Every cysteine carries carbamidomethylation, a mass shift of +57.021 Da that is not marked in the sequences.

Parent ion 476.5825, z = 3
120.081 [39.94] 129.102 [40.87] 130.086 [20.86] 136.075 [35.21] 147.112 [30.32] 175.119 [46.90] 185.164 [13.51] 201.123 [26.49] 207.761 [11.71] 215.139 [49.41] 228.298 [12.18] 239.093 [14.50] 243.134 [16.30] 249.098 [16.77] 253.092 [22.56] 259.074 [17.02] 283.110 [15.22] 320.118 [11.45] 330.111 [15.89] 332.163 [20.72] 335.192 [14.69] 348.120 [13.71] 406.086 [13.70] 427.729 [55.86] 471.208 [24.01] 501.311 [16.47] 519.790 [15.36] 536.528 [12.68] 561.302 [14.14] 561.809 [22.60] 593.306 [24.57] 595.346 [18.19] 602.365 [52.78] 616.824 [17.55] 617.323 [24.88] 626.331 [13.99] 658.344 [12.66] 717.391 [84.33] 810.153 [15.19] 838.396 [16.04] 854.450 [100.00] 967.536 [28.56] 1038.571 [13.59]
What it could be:
  IEM[+15.9949]ALHDTNVLR	confident, 99%
PTMs: oxidation on M3
Theoretical neutral mass: 1426.7238 Da
Cleavages seen: 8 of 11
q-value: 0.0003
Precursor neutral mass: 1426.726 Da
Order not shown by the fragments: I1-E2, N9-L11
Assigned peaks: [(854.45, "y7"), (717.39, "y6"), (427.73, "y7 2+"), (602.37, "y5"), (215.14, "a2"), (175.12, "y1"), (967.54, "y8"), (593.31, "y10 2+"), (253.09, "HD internal"), (332.16, "M[+15.9949]AL internal"), (501.31, "y4"), (243.13, "b2"), (330.11, "EM[+15.9949]A-H2O internal"), (519.79, "y9 2+"), (348.12, "EM[+15.9949]A internal"), (1038.57, "y9")]

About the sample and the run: Proteins were proteolysed with trypsin. Fragmentation: HCD; instrument: Q Exactive HF.